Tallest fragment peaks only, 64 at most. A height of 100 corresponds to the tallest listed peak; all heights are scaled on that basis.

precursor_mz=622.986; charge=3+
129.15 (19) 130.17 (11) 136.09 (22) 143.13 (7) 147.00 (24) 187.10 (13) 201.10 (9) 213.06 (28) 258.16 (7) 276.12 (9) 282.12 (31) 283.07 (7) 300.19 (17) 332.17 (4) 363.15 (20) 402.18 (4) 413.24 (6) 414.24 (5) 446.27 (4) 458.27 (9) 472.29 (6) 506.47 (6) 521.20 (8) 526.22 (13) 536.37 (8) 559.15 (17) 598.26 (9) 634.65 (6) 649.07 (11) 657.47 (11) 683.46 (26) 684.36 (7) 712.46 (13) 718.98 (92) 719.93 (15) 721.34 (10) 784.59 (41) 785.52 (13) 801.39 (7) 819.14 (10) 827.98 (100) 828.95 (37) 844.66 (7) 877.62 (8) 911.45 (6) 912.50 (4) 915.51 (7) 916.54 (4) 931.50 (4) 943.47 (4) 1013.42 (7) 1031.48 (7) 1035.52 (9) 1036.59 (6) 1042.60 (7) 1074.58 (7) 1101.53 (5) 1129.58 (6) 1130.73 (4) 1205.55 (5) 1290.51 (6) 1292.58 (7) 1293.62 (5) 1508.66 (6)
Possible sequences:
1. [Acetyl]-AVSMACARPLISVYSEK - 99%
Modifications: acetylation on the N-terminus
Theoretical neutral mass: 1865.9379 Da
Intensity explained: 58%
Backbone bonds with an ion: 12 of 16
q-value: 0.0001
Neutral mass: 1865.936 Da
Residues the ladder does not order: C6-R8, P9-L10, S12-V13
Fragment annotation: y1 = 147.00, y2 = 276.12, y3 = 363.15, y4 = 526.22, y6 = 712.46, y9 = 1035.52, y12++ = 683.46, y13++ = 718.98, y14++ = 784.59, y15++ = 827.98, y16++ = 877.62, b2 = 213.06, b3 = 300.19, b10 = 1042.60, y1-H2O = 129.15, y2-H2O = 258.16, b3-H2O = 282.12, b9-H2O = 911.45, Y immonium = 136.09, y9 iso1 = 1036.59

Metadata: Organism of origin: Xenopus laevis. Sample details: material: egg extract; extract: biotinylated H3.3 N-terminal tail peptide pull-down, streptavidin beads. Digestion: trypsin. Mass spectrometer Orbitrap Fusion, fragmentation HCD. Fragments were measured at unit resolution, so match them within 0.5 m/z.